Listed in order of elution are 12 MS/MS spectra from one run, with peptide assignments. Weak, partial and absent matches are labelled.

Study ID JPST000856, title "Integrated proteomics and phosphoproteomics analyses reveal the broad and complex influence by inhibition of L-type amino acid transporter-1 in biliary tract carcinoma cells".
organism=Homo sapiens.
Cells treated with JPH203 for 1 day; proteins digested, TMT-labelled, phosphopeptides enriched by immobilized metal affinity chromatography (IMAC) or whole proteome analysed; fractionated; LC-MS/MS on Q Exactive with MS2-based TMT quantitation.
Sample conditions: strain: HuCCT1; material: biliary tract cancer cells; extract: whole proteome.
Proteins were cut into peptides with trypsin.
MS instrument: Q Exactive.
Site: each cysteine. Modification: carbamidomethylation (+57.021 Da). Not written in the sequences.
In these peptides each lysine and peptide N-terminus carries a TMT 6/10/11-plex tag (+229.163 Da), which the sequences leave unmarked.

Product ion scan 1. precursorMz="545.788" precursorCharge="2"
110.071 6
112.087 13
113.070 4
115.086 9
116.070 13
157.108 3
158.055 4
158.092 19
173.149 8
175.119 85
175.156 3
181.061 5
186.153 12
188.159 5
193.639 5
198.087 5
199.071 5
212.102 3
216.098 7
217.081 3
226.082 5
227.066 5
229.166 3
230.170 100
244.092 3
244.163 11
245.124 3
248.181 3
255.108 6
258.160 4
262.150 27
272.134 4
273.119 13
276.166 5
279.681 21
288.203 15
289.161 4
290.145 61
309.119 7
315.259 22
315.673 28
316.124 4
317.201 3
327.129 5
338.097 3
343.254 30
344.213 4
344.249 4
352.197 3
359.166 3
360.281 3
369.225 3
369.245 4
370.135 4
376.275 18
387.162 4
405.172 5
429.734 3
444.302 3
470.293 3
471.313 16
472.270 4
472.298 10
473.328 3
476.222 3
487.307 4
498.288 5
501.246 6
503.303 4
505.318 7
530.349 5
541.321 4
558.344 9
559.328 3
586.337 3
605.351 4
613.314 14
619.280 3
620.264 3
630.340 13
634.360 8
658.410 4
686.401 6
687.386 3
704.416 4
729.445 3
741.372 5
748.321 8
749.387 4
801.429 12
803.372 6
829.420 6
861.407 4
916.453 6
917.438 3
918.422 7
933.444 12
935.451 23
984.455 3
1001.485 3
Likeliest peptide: IQSQN(+0.98)DR
Estimated confidence: confident
Matched peaks:
Imm-R-NH3: 112.087
y1-H2O: 157.108
y1-NH3: 158.092
y1: 175.119
cleaved tag: 230.170
y2-H2O: 272.134
y2-NH3: 273.119
y2: 290.145
a1: 315.259
b1: 343.254
y3-H2O: 387.162
y3: 405.172
b2: 471.313
a3: 530.349
b3-NH3: 541.321
b3: 558.344
y5: 620.264
a4: 658.410
b4: 686.401
y6: 748.321
b5: 801.429
b6: 916.453

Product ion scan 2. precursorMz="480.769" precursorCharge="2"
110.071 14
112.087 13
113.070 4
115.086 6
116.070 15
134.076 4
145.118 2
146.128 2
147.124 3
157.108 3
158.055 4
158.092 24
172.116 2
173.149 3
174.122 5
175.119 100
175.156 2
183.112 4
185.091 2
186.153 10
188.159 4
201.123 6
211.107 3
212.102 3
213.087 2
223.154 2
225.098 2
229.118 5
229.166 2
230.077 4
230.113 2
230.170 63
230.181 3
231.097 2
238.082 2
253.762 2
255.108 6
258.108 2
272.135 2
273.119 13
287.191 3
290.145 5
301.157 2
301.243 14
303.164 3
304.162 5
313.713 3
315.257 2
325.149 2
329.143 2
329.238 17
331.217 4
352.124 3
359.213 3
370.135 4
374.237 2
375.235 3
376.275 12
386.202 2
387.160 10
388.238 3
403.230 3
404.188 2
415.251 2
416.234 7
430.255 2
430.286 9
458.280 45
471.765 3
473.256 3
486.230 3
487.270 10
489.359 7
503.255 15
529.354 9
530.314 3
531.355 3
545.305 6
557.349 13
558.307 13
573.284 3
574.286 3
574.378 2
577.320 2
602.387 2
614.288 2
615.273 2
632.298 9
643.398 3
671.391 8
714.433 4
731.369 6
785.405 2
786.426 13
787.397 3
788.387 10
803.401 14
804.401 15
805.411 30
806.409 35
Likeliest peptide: GQ(+0.98)AALDR
Estimated confidence: confident
Matched peaks:
Imm-R-NH3: 112.087
y1-H2O: 157.108
y1-NH3: 158.092
y1: 175.119
cleaved tag: 230.170
y2-H2O: 272.135
y2-NH3: 273.119
b1: 287.191
y2: 290.145
y3-NH3: 386.202
a2: 388.238
y3: 403.230
b2: 416.234
precursor-H2O(2+): 471.765
b3: 487.270
a4: 530.314
y5: 545.305
b4: 558.307
a5: 643.398
b5: 671.391
b6: 786.426

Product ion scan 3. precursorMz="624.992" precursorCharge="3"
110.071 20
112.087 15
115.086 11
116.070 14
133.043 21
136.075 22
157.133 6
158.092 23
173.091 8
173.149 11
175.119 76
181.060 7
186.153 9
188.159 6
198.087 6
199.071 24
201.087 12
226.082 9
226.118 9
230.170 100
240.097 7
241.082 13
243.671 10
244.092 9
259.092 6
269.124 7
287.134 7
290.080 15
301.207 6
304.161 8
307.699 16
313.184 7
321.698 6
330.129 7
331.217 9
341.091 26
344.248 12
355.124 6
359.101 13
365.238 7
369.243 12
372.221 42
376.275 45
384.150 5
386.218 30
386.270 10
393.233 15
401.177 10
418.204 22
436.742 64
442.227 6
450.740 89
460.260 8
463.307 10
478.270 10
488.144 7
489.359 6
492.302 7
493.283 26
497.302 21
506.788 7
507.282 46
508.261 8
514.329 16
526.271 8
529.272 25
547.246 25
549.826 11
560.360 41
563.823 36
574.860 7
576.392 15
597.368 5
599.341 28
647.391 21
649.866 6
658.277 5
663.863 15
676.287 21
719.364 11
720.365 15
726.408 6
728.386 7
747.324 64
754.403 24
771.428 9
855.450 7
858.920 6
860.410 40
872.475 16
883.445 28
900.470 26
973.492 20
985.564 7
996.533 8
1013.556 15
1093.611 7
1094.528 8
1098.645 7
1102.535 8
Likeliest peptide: RQQEELLAEENQ(+0.98)R
Estimated confidence: confident
Matched peaks:
Imm-R-NH3: 112.087
y1-NH3: 158.092
int. AE-CO: 173.091
y1: 175.119
int. AE: 201.087
int. EN-H2O: 226.082
cleaved tag: 230.170
int. EE-H2O: 241.082
int. EN: 244.092
int. EE: 259.092
y2-NH3: 287.134
y2: 304.161
b3-NH3(2+): 313.184
b3(2+): 321.698
int. AEE: 330.129
b4(2+): 386.218
b1: 386.270
y3-NH3: 401.177
y3: 418.204
b5-NH3(2+): 442.227
b5(2+): 450.740
b2-NH3: 497.302
b6(2+): 507.282
b2: 514.329
y4: 547.246
b7(2+): 563.823
b8(2+): 599.341
y5-H2O: 658.277
b9(2+): 663.863
y5: 676.287
b10(2+): 728.386
y6: 747.324
b4-NH3: 754.403
b4: 771.428
y7: 860.410
a5: 872.475
b5-NH3: 883.445
b5: 900.470
y8: 973.492
a6: 985.564
b6-NH3: 996.533
b6: 1013.556
y9: 1102.535

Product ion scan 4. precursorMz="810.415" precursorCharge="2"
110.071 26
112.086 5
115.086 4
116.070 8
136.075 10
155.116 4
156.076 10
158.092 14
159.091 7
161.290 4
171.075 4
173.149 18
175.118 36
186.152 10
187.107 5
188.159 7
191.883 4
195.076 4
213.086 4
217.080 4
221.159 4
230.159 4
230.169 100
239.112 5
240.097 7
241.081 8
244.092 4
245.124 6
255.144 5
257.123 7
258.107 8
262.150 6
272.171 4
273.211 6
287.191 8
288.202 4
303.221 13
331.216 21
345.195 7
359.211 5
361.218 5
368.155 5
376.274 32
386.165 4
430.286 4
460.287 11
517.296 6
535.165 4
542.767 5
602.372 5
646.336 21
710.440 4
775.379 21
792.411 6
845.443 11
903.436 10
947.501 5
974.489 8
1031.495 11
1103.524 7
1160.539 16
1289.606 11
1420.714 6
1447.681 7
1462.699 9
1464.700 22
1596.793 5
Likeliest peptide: TWEQ(+0.98)QQEVVSR
Estimated confidence: confident
Matched peaks:
Imm-R-NH3: 112.086
y1-NH3: 158.092
Imm-W: 159.091
y1: 175.118
cleaved tag: 230.169
y2-NH3: 245.124
y2: 262.150
a1: 303.221
b1: 331.216
y3: 361.218
int. Q(+0.98)QQ: 386.165
y4: 460.287
b2: 517.296
b3: 646.336
b4: 775.379
y7: 845.443
b5: 903.436
y8: 974.489
b6: 1031.495
y9: 1103.524
b7: 1160.539
y10: 1289.606

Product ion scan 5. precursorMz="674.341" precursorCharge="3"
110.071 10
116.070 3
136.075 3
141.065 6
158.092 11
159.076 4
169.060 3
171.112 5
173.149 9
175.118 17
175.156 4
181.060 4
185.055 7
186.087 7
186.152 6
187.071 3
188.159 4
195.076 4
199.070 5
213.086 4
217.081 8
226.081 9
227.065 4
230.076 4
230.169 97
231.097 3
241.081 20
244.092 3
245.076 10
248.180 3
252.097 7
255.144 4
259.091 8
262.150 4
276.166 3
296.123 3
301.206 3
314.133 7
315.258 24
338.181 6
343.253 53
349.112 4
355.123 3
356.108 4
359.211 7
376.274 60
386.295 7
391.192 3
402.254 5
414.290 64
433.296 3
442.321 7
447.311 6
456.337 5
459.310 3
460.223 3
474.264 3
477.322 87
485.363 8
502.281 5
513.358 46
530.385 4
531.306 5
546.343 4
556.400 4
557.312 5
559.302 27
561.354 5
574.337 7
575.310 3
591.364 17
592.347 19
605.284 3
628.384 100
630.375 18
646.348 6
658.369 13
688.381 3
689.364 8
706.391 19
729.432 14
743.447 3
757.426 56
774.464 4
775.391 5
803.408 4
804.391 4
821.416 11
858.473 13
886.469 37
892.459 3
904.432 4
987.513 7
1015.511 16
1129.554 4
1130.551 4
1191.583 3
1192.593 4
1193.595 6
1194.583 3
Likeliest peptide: LAVDEEENADNN(+0.98)TK
Estimated confidence: likely
Also possible: LAVDEEENADN(+0.98)NTK (unlikely)
The doubt is over which residue is modified.
Matched peaks (first sequence):
int. NA-CO: 158.092
int. AD-CO: 159.076
int. AV: 171.112
int. NA: 186.087
int. AD: 187.071
int. N(+0.98)T-H2O: 199.070
int. N(+0.98)T: 217.081
int. EN-H2O: 226.081
int. DE-H2O: 227.065
int. DN: 230.076
cleaved tag: 230.169
int. EE-CO: 231.097
int. EE-H2O: 241.081
int. EN: 244.092
int. DE: 245.076
int. EE: 259.091
a1: 315.258
b1: 343.253
y1: 376.274
a2: 386.295
b2: 414.290
y2-H2O: 459.310
y2: 477.322
a3: 485.363
b3: 513.358
y3-H2O: 574.337
y3: 592.347
b4: 628.384
y4-H2O: 688.381
y4-NH3: 689.364
y4: 706.391
a5: 729.432
b5: 757.426
y5-H2O: 803.408
y5-NH3: 804.391
y5: 821.416
a6: 858.473
b6: 886.469
y6: 892.459
a7: 987.513
b7: 1015.511
b8: 1129.554
b8 13C: 1130.551

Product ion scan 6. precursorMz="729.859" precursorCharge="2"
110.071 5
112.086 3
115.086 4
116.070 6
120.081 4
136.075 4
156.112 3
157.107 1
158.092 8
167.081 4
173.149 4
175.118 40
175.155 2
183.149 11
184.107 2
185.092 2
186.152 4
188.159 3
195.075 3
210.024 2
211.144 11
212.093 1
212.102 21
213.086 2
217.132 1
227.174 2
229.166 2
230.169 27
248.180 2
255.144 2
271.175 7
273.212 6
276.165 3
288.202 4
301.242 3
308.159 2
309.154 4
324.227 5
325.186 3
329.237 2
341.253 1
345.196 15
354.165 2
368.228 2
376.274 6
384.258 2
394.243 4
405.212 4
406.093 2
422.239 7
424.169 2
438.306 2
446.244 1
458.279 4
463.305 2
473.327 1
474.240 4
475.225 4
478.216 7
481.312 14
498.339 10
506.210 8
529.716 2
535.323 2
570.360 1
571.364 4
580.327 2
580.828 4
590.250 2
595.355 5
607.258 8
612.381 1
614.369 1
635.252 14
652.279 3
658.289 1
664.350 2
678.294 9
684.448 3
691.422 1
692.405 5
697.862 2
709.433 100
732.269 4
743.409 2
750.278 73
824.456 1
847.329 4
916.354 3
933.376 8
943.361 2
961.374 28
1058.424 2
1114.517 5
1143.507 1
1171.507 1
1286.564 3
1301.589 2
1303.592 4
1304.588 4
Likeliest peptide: none found

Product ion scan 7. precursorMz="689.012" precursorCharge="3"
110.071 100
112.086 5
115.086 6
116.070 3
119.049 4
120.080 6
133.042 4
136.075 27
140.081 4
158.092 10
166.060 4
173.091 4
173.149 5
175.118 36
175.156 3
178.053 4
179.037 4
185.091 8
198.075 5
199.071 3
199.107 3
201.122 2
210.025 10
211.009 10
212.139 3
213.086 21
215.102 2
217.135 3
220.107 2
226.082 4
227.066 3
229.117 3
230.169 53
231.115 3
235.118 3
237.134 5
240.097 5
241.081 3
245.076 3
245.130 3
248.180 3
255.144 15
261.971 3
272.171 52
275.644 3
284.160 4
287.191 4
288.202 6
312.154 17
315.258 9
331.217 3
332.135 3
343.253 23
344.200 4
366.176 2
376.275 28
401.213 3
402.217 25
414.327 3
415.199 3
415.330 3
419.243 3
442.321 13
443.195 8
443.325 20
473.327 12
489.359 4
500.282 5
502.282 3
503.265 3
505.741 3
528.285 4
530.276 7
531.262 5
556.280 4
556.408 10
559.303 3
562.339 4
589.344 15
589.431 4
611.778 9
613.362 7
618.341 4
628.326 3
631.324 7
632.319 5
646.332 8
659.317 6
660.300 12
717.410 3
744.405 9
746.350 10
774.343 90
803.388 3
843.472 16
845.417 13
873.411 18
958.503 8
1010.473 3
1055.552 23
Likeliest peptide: GDQEN(+0.98)VHPDVMLVQ(+0.98)PR
Estimated confidence: probable
Also possible: GDQ(+0.98)ENVHPDVMLVQ(+0.98)PR (unlikely)
The doubt is over which residue is modified.
Matched peaks (first sequence):
Imm-H: 110.071
Imm-R-NH3: 112.086
y1-NH3: 158.092
y1: 175.118
int. PD-CO: 185.091
int. VQ(+0.98)-CO: 201.122
int. PD: 213.086
int. N(+0.98)V: 215.102
int. ML-CO: 217.135
int. EN(+0.98)-H2O: 227.066
int. VQ(+0.98): 229.117
cleaved tag: 230.169
int. VM: 231.115
int. HP: 235.118
int. VH: 237.134
int. EN(+0.98): 245.076
int. ML: 245.130
y2-NH3: 255.144
y2: 272.171
b1: 287.191
int. PDV: 312.154
int. VML: 344.200
y3: 401.213
b2: 402.217
int. PDVM: 443.195
y4: 500.282
a3: 502.282
b7(2+): 505.741
y9(2+): 528.285
b3: 530.276
int. PDVML: 556.280
b9(2+): 611.778
y5: 613.362
a4: 631.324
b4: 659.317
y6: 744.405
a5: 746.350
b5: 774.343
y7: 843.472
a6: 845.417
b6: 873.411
y8: 958.503
b7: 1010.473
y9: 1055.552

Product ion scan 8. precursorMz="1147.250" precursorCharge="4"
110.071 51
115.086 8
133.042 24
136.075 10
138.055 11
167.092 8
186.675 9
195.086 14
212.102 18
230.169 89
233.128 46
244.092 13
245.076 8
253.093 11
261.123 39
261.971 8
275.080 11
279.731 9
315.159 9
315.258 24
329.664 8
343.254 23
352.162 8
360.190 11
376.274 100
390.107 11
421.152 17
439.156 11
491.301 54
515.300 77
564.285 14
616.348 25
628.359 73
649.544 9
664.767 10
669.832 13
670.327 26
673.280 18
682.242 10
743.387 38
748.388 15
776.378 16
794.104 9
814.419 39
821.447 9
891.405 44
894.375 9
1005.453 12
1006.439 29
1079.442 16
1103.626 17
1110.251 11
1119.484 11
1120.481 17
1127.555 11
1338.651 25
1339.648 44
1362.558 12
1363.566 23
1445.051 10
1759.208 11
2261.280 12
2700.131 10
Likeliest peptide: IGDTCDNN(+0.98)QDIDEDGHQNNLDNCPYVPN(+0.98)ANQADHDK
Estimated confidence: unlikely
Also possible: IGDTCDNN(+0.98)QDIDEDGHQNNLDN(+0.98)CPYVPNANQADHDK (unlikely); IGDTCDN(+0.98)NQDIDEDGHQNNLDNCPYVPN(+0.98)ANQADHDK (unlikely); IGDTCDNN(+0.98)QDIDEDGHQN(+0.98)NLDNCPYVPNANQADHDK (unlikely)
The doubt is over which residue is modified.
Matched peaks (first sequence):
Imm-H: 110.071
Imm-C(cam): 133.042
Imm-Y: 136.075
int. GH-CO: 167.092
int. GH: 195.086
cleaved tag: 230.169
int. PY-CO: 233.128
int. N(+0.98)Q: 244.092
int. DE: 245.076
int. DH: 253.093
int. PY: 261.123
int. NC: 275.080
a1: 315.258
b1: 343.254
int. PYV: 360.190
y1: 376.274
int. CDN: 390.107
int. CPY: 421.152
int. EDGH: 439.156
y2: 491.301
b3: 515.300
y8(2+): 564.285
b4: 616.348
y3: 628.359
y10(2+): 670.327
y4: 743.387
a5: 748.388
b5: 776.378
y5: 814.419
b6: 891.405
b7: 1005.453
b17(2+): 1079.442
b8: 1120.481
y8: 1127.555
y10: 1339.648
b10: 1363.566

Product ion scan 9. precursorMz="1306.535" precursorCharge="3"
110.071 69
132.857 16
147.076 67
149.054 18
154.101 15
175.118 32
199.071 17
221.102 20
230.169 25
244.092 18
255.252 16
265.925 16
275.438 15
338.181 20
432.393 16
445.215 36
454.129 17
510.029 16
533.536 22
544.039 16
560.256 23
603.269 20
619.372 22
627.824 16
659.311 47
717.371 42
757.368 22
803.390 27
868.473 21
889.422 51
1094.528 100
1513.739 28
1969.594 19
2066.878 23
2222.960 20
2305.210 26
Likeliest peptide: TRDDGDEEGLLT(+79.97)HSEEELEHS(+79.97)QDTDADDGALQ selected as M+1
Estimated confidence: unlikely
Also possible: TRDDGDEEGLLT(+79.97)HSEEELEHSQDT(+79.97)DADDGALQ selected as M+1 (unlikely); TRDDGDEEGLLT(+79.97)HS(+79.97)EEELEHSQDTDADDGALQ selected as M+1 (unlikely)
The doubt is over which residue is modified.
Matched peaks (first sequence):
Imm-H: 110.071
y1: 147.076
cleaved tag: 230.169
int. DGA: 244.092
b6(2+): 445.215
b10(2+): 659.311
b4: 717.371
b5-NH3: 757.368
b6: 889.422
b12-H3PO4: 1513.739
b17: 2222.960

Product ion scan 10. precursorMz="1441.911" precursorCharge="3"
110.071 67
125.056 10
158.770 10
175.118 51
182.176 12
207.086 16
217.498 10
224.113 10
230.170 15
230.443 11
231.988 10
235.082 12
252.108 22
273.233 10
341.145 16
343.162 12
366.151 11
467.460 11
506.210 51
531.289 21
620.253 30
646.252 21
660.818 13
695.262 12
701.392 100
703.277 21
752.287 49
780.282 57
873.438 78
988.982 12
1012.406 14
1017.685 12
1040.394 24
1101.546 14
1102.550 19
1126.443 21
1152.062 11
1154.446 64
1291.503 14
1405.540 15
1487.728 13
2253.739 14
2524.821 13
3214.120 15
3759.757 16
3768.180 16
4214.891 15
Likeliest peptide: CDN(+0.98)CPYNHNPDQADTDNN(+0.98)GEGDACAADIDGDGILNER
Estimated confidence: unlikely
Also possible: CDN(+0.98)CPYNHNPDQADTDN(+0.98)NGEGDACAADIDGDGILNER (unlikely); CDN(+0.98)CPYNHNPDQ(+0.98)ADTDNNGEGDACAADIDGDGILNER (unlikely)
The doubt is over which residue is modified.
Matched peaks (first sequence):
Imm-H: 110.071
y1: 175.118
int. NH-CO: 224.113
cleaved tag: 230.170
int. NH: 252.108
int. PDQ: 341.145
int. GDGI: 343.162
int. NHN: 366.151
y4: 531.289
b3: 620.253
b8(2+): 646.252
y6: 701.392
b9(2+): 703.277
a4: 752.287
b4: 780.282
y8: 873.438
a6: 1012.406
b6: 1040.394
y10: 1101.546
a7: 1126.443
b7: 1154.446
b8: 1291.503
b9: 1405.540

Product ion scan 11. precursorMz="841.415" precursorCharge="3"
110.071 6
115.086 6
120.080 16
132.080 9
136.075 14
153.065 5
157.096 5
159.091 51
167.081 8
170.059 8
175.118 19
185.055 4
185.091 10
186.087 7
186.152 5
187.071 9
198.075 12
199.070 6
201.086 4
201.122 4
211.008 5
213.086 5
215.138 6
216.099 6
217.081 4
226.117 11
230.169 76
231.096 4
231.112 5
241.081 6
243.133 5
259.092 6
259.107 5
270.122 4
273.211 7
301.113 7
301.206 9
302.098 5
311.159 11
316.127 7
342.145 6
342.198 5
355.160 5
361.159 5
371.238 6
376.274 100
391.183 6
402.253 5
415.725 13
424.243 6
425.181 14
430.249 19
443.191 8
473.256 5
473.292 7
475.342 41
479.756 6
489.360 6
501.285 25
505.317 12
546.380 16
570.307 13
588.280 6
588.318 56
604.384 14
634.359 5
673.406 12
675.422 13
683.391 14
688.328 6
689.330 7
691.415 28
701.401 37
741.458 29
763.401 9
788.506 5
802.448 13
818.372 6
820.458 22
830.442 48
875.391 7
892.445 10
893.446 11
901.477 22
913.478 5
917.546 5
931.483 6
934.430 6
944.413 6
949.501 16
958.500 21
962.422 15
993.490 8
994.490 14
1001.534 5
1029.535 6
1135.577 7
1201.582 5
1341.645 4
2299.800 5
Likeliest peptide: AEASIQ(+0.98)AGAGDGEWEESEVK
Estimated confidence: confident
Matched peaks:
Imm-W: 159.091
int. GAG: 186.087
int. GE: 187.071
int. ES-H2O: 199.070
int. EA: 201.086
int. SI: 201.122
int. IQ(+0.98)-CO: 215.138
int. ES: 217.081
cleaved tag: 230.169
int. EE-CO: 231.096
int. EE-H2O: 241.081
int. IQ(+0.98): 243.133
int. EE: 259.092
a1: 273.211
int. GAGD: 301.113
b1: 301.206
int. DGE: 302.098
int. EW: 316.127
y1: 376.274
a2: 402.253
b2: 430.249
a3: 473.292
y2: 475.342
b3: 501.285
b4-H2O: 570.307
b4: 588.318
y3: 604.384
y4-H2O: 673.406
b5-H2O: 683.391
y4: 691.415
b5: 701.401
y5-H2O: 802.448
y5: 820.458
b6: 830.442
b7: 901.477
y6-H2O: 931.483
y6: 949.501
b8: 958.500
b9: 1029.535
y7: 1135.577
b11: 1201.582

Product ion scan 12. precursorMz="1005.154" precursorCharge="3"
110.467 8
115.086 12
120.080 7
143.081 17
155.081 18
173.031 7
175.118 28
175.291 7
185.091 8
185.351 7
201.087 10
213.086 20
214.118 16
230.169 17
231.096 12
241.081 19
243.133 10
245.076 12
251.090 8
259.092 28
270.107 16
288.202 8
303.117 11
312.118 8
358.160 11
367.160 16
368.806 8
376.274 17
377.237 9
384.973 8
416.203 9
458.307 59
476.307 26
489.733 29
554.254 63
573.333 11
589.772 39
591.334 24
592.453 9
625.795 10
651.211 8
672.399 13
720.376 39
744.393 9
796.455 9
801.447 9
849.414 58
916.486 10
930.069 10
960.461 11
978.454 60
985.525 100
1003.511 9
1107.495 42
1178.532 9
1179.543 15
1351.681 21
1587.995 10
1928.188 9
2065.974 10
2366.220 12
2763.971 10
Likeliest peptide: FVDEQ(+0.98)EEAAAAAAEPGPDPSEVDGLLR
Estimated confidence: confident
Matched peaks:
int. AA-CO: 115.086
Imm-F: 120.080
int. AA: 143.081
int. PG: 155.081
y1: 175.118
int. PS: 185.091
int. EA: 201.087
int. PD: 213.086
int. AAA: 214.118
cleaved tag: 230.169
int. EQ(+0.98)-CO: 231.096
int. EQ(+0.98)-H2O: 241.081
int. DE: 245.076
int. EQ(+0.98): 259.092
int. GPD: 270.107
y2: 288.202
int. PGPD: 367.160
b1: 377.237
y4: 458.307
b2: 476.307
y5: 573.333
b3: 591.334
y6: 672.399
b4: 720.376
y7: 801.447
b5: 849.414
b6: 978.454
y9: 985.525
b7: 1107.495
b8: 1178.532
y13: 1351.681